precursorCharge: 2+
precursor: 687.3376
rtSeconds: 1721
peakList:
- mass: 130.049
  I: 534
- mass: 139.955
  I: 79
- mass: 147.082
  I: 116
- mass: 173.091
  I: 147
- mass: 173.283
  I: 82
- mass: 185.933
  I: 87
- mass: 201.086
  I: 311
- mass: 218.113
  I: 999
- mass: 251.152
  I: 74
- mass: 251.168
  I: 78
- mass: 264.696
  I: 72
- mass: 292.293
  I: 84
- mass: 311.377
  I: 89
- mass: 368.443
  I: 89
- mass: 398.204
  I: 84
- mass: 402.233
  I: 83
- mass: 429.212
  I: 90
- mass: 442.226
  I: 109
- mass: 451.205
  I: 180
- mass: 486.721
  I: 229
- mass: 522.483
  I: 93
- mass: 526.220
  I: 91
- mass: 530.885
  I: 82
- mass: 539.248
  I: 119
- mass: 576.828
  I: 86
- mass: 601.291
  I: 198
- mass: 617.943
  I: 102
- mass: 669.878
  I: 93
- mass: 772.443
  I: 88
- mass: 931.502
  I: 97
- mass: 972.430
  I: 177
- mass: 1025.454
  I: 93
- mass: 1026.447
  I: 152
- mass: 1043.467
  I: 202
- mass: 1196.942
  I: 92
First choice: TATNNVNADAALAQ
Probability: 90%
Not ruled out: none
Modifications: none; Molecular formula: C55H92N18O23; Monoisotopic mass: 1372.6583 Da; Error: +1.7 ppm; Matched intensity: 54%; Protein: Sulfate ABC transporter, ATP-binding protein (cysA, A0R0W4); Protein positions: 348-361; Precursor neutral mass: 1372.661 Da
Ions assigned: 130.049 (y1-NH3), 173.091 (b2), 201.086 (y2-NH3), 218.113 (y2), 402.233 (y4), 601.291 (b6), 972.430 (b10), 1025.454 (b11-H2O), 1026.447 (b11-NH3), 1043.467 (b11)

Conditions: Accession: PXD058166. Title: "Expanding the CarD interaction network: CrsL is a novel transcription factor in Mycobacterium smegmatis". The material is from Mycolicibacterium smegmatis. FLAG pull-downs were used to find interaction partners of the essential transcription factor CarD and of ApeB in Mycobacterium smegmatis. Eluates from CarD-FLAG, ApeB-FLAG and untagged wild-type strains were analysed at exponential and stationary growth phase, one run each. Sample details: material: cells; genotype: ApeB-FLAG; treatment: anhydrotetracycline induction; dose: 10 ng/mL anhydrotetracycline; time: stationary phase (24 h); medium: Middlebrook 7H9 with 0.2% glycerol and 0.05% Tween 80; extract: anti-FLAG immunoprecipitation eluate. Digestion enzyme: trypsin. Which instrument and fragmentation? Orbitrap Fusion Lumos and HCD.